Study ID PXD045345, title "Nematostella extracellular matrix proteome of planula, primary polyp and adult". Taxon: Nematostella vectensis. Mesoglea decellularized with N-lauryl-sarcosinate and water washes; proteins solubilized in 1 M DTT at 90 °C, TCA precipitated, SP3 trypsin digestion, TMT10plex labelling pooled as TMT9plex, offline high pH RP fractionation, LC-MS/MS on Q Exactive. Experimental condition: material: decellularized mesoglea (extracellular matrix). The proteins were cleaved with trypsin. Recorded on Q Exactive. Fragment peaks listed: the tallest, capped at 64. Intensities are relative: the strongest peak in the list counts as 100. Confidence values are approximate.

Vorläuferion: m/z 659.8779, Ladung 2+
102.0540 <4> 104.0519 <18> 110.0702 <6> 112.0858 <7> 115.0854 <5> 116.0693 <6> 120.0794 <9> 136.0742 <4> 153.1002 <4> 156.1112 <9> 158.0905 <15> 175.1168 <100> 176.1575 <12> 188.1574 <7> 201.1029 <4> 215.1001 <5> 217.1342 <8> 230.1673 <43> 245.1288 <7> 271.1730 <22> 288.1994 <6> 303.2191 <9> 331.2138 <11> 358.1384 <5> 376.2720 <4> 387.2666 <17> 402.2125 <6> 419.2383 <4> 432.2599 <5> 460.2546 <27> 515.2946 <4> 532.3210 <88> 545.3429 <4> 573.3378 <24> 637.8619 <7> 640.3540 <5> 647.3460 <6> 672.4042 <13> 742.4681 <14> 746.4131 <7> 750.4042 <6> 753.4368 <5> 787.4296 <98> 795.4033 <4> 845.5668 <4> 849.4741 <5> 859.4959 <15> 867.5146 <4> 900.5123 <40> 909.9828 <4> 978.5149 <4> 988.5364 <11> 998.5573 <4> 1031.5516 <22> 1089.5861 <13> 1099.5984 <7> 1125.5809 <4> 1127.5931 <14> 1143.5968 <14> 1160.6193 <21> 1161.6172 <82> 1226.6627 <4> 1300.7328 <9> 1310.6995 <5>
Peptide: [TMT6plex]-TEIVDLMLR (prob. 99%)
Molecular formula: C55[13C]4H104N13[15N]O17S
Calculated mass: 1317.7529 Da
Mass error: -8.8 ppm
Intensity explained: 66%
Source protein: Exportin-2 (NEMVEDRAFT_v1g185581, A7S4K7)
Measured neutral mass: 1317.741 Da
Peaks accounted for:
mz,ion
175.1168,y1
787.4296,b5
532.3210,y4
230.1673,tag ion
900.5123,b6
460.2546,b2
573.3378,b3
1031.5516,b7
271.1730,y2-NH3
104.0519,immonium M
158.0905,y1-NH3
859.4959,y7
672.4042,b4
331.2138,b1
988.5364,y8
303.2191,a1
217.1342,internal-LM-CO
245.1288,internal-LM
112.0858,immonium R-NH3
746.4131,y6
288.1994,y2
402.2125,y3-NH3
647.3460,y5
215.1001,internal-VD
432.2599,a2
545.3429,a3
419.2383,y3
515.2946,y4-NH3
102.0540,immonium E